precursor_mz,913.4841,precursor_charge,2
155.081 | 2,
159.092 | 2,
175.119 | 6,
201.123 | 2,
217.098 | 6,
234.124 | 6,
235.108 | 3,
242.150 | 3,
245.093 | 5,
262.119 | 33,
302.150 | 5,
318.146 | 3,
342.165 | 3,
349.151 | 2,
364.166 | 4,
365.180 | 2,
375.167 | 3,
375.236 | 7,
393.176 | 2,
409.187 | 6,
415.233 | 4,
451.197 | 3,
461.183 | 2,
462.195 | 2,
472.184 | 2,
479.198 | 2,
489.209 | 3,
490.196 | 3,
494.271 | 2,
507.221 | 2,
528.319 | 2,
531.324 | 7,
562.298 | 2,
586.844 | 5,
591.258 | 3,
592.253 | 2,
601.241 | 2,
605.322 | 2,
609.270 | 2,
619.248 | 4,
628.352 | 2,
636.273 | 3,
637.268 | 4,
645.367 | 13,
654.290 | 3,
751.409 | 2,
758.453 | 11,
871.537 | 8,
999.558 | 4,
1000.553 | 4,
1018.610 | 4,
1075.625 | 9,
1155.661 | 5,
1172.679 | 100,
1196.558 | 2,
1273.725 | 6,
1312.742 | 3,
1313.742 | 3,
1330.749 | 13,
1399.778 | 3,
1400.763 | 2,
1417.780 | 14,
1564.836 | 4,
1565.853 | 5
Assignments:
155.081: internal PG
175.119: y1
201.123: internal SL
217.098: internal FS-H2O
234.124: a2
235.108: internal FS
245.093: b2-NH3
262.119: b2
302.150: internal PGF
349.151: internal NFS
375.236: y3
393.176: internal FSGT
409.187: b3
415.233: internal PGFL
479.198: b4-NH3
528.319: internal PGFLI
531.324: y5
586.844: y11 2+
636.273: b6-H2O
637.268: b6-NH3
645.367: y6
654.290: b6
758.453: y7
871.537: y8
1018.610: y9
1075.625: y10
1155.661: y11-NH3
1172.679: y11
1273.725: y12
1312.742: y13-H2O
1313.742: y13-H2O isotope
1330.749: y13
1399.778: y14-H2O
1400.763: y14-NH3
1417.780: y14
1564.836: y15
Candidate: FNFSGTPGFLINGVSLR
Est. probability: 99%
Other possibilities: none close
Calculated mass: 1824.9523 Da | Error: +0.8 ppm | Order taken from the database: F1-N2, G13-V14, S15-L16

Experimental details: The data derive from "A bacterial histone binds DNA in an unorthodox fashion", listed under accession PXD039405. Sample conditions: organism: Bdellovibrio bacteriovorus; material: cells; extract: whole cell extract; method: Q Exactive, HCD, 120 min gradient. Digestion of the proteins employed trypsin. Fragmentation technique: HCD.